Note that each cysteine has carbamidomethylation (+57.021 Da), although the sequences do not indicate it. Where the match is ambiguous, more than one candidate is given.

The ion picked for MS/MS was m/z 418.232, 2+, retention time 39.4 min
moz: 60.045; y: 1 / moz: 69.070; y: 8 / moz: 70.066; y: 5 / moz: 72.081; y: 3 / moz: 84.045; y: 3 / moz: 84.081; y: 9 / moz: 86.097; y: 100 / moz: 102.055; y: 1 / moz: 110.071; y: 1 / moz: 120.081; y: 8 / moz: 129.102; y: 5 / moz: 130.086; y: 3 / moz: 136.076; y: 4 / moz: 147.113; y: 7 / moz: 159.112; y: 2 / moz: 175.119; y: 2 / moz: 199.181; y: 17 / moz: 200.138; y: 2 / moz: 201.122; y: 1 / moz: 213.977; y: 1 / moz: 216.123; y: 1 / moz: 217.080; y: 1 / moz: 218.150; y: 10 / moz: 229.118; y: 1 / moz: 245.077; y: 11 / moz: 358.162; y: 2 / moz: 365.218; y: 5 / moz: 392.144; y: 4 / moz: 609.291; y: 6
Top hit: IIDEFAK (prob. 70%)
Peak labels:
84.05,imm E-H2O
84.08,imm K-NH3
86.10,imm L/I
102.06,imm E
120.08,imm F
129.10,y1-H2O+
130.09,y1-NH3+
147.11,y1+
199.18,a2+
200.14,y2-H2O+
201.12,y2-NH3+
217.08,internal DE-CO
218.15,y2+
229.12,internal ID
245.08,internal DE
358.16,internal IDE
365.22,y3+
392.14,internal DEF
609.29,y5+

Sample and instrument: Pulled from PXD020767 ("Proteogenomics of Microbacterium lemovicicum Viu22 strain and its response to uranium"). Sample: Microbacterium sp. LEw-1055. The sample: strain: Viu22. Peptides were produced with trypsin as the protease. What were the spectra measured on? Q Exactive HF.